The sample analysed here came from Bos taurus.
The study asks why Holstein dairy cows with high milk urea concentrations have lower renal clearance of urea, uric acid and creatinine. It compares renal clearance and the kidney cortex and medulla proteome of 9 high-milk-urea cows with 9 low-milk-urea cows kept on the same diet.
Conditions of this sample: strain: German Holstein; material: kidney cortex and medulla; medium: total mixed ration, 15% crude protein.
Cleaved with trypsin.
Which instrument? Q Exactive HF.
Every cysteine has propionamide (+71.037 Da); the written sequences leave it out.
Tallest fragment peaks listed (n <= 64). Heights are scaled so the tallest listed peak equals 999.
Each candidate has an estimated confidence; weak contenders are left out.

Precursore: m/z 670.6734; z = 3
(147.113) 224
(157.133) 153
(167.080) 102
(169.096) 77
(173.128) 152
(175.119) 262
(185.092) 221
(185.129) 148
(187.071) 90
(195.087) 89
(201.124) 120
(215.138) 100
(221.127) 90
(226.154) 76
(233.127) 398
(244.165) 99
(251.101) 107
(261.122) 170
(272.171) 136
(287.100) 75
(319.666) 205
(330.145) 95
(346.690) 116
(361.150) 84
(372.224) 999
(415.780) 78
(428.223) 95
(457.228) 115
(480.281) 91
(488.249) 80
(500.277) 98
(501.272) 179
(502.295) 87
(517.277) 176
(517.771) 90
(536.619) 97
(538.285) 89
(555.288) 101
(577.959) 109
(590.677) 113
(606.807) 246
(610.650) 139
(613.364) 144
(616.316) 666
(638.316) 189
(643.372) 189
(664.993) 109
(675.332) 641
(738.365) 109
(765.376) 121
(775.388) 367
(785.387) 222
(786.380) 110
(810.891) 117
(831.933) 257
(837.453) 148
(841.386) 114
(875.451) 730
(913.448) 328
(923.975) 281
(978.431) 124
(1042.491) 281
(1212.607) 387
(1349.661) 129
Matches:
1. YPSLSIHGIEGAFHEPGAK (0.99)
Chemical formula: C92H136N24O27; Theoretical neutral mass: 2009.0007 Da; Mass error: -1.1 ppm; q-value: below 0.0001; Source protein: Carnosine dipeptidase 1 (CNDP1, F1MWP9); Protein positions: 344-362; Neutral mass: 2008.998 Da
Fragment annotation:
y1 147.113
int(PS-H2O) 167.080
int(PS) 185.092
int(EG) 187.071
int(HG) 195.087
y2-NH3 201.124
a2 233.127
b2 261.122
y6++ 319.666
b3-H2O 330.145
y4 372.224
b8++ 428.223
y9++ 457.228
y5 501.272
y12++ 606.807
y18+++ 616.316
y6 638.316
prec-NH3+++ 664.993
y13++ 675.332
y15++ 775.388
y7 785.387
b15-H2O++ 810.891
y16++ 831.933
y17++ 875.451
y9 913.448
y18++ 923.975
y10 1042.491
y12 1212.607
y13 1349.661